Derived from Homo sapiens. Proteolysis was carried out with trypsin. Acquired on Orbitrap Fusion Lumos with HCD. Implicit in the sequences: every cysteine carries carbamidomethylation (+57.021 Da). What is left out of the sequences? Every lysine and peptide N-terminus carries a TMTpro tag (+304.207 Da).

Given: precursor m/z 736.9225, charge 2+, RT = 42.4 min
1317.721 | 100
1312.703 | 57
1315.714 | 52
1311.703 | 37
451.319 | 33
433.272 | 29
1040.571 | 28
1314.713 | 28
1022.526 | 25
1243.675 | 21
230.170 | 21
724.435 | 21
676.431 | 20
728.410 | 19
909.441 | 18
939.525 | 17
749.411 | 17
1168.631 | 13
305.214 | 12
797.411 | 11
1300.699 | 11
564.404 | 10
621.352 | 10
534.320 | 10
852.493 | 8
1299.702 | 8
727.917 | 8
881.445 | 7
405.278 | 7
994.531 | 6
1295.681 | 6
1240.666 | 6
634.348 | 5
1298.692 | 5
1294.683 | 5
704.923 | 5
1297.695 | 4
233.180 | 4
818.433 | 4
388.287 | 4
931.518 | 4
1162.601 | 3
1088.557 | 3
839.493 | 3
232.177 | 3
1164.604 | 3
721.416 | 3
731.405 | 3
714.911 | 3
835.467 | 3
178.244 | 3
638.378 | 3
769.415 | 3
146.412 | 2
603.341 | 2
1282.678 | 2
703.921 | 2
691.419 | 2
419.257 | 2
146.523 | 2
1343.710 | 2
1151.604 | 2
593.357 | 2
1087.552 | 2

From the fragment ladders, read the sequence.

From precursor m/z 736.9225 and charge 2+, the neutral mass comes to 1471.830 Da.

y series, C-terminal residue first, counted from water plus a proton (19.018):
y1 451.319: +432.301 = K(+304.21)
y2 564.404: +113.085 = L/I
y3 724.435: +160.031 = C(+57.02)
y4 852.493: +128.058 = Q
y5 939.525: +87.032 = S
y6 1040.571: +101.046 = T
MH+ exceeds the last y ion by 432.27, corresponding to Q with the terminal +304.21

Take a proton (1.007) as the start and read the b series from the N-terminus:
b1 433.272: +432.265 = Q with the terminal +304.21
b2 534.320: +101.048 = T
b3 621.352: +87.032 = S
b4 749.411: +128.059 = Q
b5 909.441: +160.030 = C(+57.02)
b6 1022.526: +113.085 = L/I
Last b -> MH+ - H2O (whole peptide): 432.30 = K(+304.21)

Peptide matched to the spectrum: QTSQCLK, computed mass 1471.831 Da. The masses do not tell L from I, so that choice is not read from the ladders.

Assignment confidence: 0.99
Ions assigned: 305.214: tag ion | 405.278: a(1) | 433.272: b(1) | 451.319: y(1) | 534.320: b(2) | 564.404: y(2) | 593.357: a(3) | 603.341: b(3)-H2O | 621.352: b(3) | 721.416: a(4) | 724.435: y(3) | 727.917: precursor-H2O²⁺ | 728.410: precursor-NH3²⁺ | 731.405: b(4)-H2O | 749.411: b(4) | 835.467: y(4)-NH3 | 852.493: y(4) | 881.445: a(5) | 909.441: b(5) | 939.525: y(5) | 994.531: a(6) | 1022.526: b(6) | 1040.571: y(6)